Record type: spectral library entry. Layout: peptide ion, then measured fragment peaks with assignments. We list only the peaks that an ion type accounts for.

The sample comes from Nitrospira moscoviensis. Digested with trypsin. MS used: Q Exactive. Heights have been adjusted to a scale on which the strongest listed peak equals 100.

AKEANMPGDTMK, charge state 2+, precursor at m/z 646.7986
102.055	4	imm. E
104.053	3	imm. M
129.102	100	y1-H2O
130.086	9	y1-NH3
147.112	15	y1
183.112	5	b2-NH3
200.138	24	b2
270.107	9	int. PGD
278.152	3	y2
297.119	5	int. EAN-H2O
311.169	7	b3-H2O
315.129	6	int. EAN
329.180	8	b3
371.152	5	int. PGDT
379.199	10	y3
446.167	5	int. EANM
494.227	4	y4
502.193	5	int. PGDTM
611.285	3	y11^2
630.287	6	y6-H2O
779.336	9	y7
893.375	5	y8
Match confidence: 0.99

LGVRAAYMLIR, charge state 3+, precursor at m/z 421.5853
104.054	35	imm. M
112.087	19	imm. R-NH3
136.076	73	imm. Y
143.118	12	a2
158.093	20	y1-NH3
171.113	15	b2
175.119	100	y1
288.203	29	y2
401.289	53	y3
532.327	30	y4
540.361	15	a6
568.355	26	b6
575.335	51	y10^2
695.378	9	y5
703.422	20	a7
731.430	16	b7
837.455	12	y7
Match confidence: 0.99

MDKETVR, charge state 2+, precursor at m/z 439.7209
72.081	6	imm. V
74.060	4	imm. T
84.081	58	imm. K-NH3
104.053	100	imm. M
112.087	4	imm. R-NH3
158.091	6	y1-NH3
175.118	41	y1
201.123	4	int. TV
219.079	11	a2
244.128	13	y4-NH3^2
247.074	10	b2
257.160	5	y2-NH3
274.186	6	y2
308.175	27	y5-NH3^2
316.688	24	y5^2
365.194	6	y6-H2O^2
365.689	5	y6-NH3^2
374.200	16	y6^2
375.234	37	y3
430.716	4	parent-H2O^2
486.263	9	y4-H2O
504.275	68	y4
632.370	35	y5
747.395	30	y6
Match confidence: 0.99

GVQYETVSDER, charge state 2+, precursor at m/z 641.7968
101.071	100	imm. Q
102.055	10	imm. E
112.087	2	imm. R-NH3
129.101	86	a2
136.075	7	imm. Y
157.096	50	b2
173.127	3	int. TV-CO
175.118	25	y1
201.122	2	int. TV
228.133	4	int. VQ
257.159	4	a3
264.133	10	int. QY-CO
275.099	9	int. YE-H2O
285.154	37	b3
287.132	5	y2-NH3
292.128	6	int. QY
293.112	4	int. YE
304.159	97	y2
332.105	3	int. SDE
376.146	3	int. YET-H2O
394.158	3	int. YET
402.160	3	y3-NH3
403.156	3	int. QYE-H2O
419.182	6	y3
421.167	3	int. QYE
448.218	3	b4
489.191	4	y4-NH3
506.216	27	y4
554.744	14	y9-H2O^2
605.285	20	y5
688.318	4	y6-H2O
689.301	2	y6-NH3
706.332	44	y6
817.357	10	y7-H2O
835.373	41	y7
998.434	49	y8
1109.472	6	y9-NH3
1126.490	6	y9
Match confidence: 0.99

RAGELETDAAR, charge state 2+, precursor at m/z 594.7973
86.096	6	imm. L/I
102.055	6	imm. E
112.086	16	imm. R-NH3
157.107	14	y1-H2O
158.091	23	y1-NH3
175.118	74	y1
229.128	11	y2-NH3
300.165	7	y3-NH3
317.191	100	y3
397.180	7	b4-NH3
414.206	12	b4
527.292	6	b5
533.267	13	y5
585.789	9	parent-H2O^2
586.285	73	parent-NH3^2
628.335	5	a6
656.333	15	b6
662.305	5	y6
775.397	11	y7
855.377	17	b8-NH3
872.403	63	b8
943.440	12	b9
961.449	9	y9
986.483	14	a10
1014.480	11	b10
1032.489	16	y10
Match confidence: 0.99